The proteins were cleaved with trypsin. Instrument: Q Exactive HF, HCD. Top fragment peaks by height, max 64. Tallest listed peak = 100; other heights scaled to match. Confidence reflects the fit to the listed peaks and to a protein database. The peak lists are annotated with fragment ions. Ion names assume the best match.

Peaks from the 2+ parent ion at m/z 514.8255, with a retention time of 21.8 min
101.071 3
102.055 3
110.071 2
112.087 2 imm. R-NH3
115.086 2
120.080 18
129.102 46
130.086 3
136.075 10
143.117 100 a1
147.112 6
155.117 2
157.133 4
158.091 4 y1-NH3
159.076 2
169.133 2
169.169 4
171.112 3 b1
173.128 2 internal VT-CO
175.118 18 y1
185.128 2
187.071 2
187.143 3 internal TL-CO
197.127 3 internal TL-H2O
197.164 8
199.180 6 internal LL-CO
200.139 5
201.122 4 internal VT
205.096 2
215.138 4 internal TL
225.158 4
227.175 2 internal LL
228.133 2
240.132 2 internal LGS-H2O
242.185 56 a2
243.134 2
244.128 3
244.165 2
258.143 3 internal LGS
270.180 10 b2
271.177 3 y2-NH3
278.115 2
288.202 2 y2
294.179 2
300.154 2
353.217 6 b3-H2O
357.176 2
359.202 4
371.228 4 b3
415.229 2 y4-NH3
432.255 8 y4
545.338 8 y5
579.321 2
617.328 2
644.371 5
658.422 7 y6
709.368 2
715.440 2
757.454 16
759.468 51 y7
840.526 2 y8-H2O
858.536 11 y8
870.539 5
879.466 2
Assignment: [Carbamidomethyl]-IVTLLGSLR [0.90]
Mods: carbamidomethylation on the N-terminus
Theoretical neutral mass: 1027.6390 Da
Precursor error: -2.5 ppm
Matched intensity: 63%
Bond coverage: 7 of 8
Residues the ladder does not order: G6-S7